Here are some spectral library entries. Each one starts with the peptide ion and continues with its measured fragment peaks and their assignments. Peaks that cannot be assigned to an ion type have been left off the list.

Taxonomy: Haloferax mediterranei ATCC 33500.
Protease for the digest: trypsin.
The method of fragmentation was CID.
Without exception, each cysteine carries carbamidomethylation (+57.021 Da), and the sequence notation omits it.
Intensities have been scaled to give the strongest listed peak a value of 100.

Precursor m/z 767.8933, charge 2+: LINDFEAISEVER
m/z 86.096 (I=33)(L/I immonium)  m/z 120.081 (I=10)(F immonium)  m/z 175.118 (I=24)(y1+)  m/z 199.180 (I=100)(a2+)  m/z 200.181 (I=7)(a2+ iso1)
m/z 227.176 (I=63)(b2+)  m/z 228.132 (I=9)(int(IN))  m/z 263.102 (I=5)(int(DF))  m/z 277.119 (I=8)(int(FE))  m/z 341.213 (I=9)(b3+)
m/z 456.251 (I=29)(b4+)  m/z 603.309 (I=20)(b5+)  m/z 619.307 (I=40)(y5+)  m/z 645.807 (I=7)(y11-H2O++)  m/z 732.391 (I=18)(y6+)
m/z 759.379 (I=6)(parent-NH3++)  m/z 803.417 (I=38)(y7+)  m/z 916.474 (I=7)(b8+)  m/z 932.467 (I=23)(y8+)  m/z 1079.524 (I=8)(y9+)
m/z 1194.563 (I=11)(y10+)  m/z 1308.597 (I=32)(y11+)
Probability: 99%